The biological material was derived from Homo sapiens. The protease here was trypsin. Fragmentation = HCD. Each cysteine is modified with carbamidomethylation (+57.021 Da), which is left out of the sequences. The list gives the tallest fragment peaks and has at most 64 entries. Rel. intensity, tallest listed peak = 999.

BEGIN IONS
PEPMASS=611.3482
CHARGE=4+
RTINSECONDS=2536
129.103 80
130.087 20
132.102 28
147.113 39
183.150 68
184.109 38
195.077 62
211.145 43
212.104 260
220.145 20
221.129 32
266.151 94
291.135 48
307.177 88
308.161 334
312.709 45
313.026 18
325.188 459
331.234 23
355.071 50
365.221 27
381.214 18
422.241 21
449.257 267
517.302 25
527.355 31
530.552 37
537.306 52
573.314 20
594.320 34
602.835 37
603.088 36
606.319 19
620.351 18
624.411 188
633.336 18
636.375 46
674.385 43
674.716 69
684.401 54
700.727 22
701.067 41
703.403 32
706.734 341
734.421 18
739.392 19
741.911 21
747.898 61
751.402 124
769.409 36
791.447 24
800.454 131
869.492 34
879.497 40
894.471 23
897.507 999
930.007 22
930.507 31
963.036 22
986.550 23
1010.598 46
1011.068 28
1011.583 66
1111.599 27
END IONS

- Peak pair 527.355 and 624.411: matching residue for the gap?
  That is a gap of 97.056, so it matches proline (P) (residue mass 97.053).

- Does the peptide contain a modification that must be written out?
  None.

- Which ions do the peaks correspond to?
  147.113  y1 +K
331.234  y3 +AL
527.355  y5 +PV
624.411  y6 +P
312.709  y6++
1111.599  y10
620.351  y11++ +K
684.401  y12++ +K
741.911  y13++ +D
791.447  y14++ +V
869.492  y16++ +GV
1011.068  y19++ +PSV
674.385  y19+++
706.734  y20+++ +P
212.104  b2 +NP
325.188  b3 +L
422.241  b4 +P
606.319  b6 +PS
129.103  y1-H2O
130.087  y1-NH3
195.077  b2-NH3
307.177  b3-H2O
308.161  b3-NH3
184.109  a2
183.150  int PL-CO
211.145  int PL
365.221  int PPVA
381.214  int PPSV
537.306  int PPSVGV
674.716  y19+++ isotope

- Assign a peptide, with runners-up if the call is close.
  NPLPPSVGVVDKKEETQPPVALK
Conf.: 99%
Alternative assignments: n/a

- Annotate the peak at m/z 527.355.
  Peak m/z 527.355 -> y5: the last 5 residues (PVALK), charge 1+.

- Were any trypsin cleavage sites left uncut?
  The enzyme failed to cut after K12 and K13, giving a count of 2.

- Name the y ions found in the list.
  y1, y3, y5, y6, y10, y11, y12, y13, y14, y16, y19 and y20.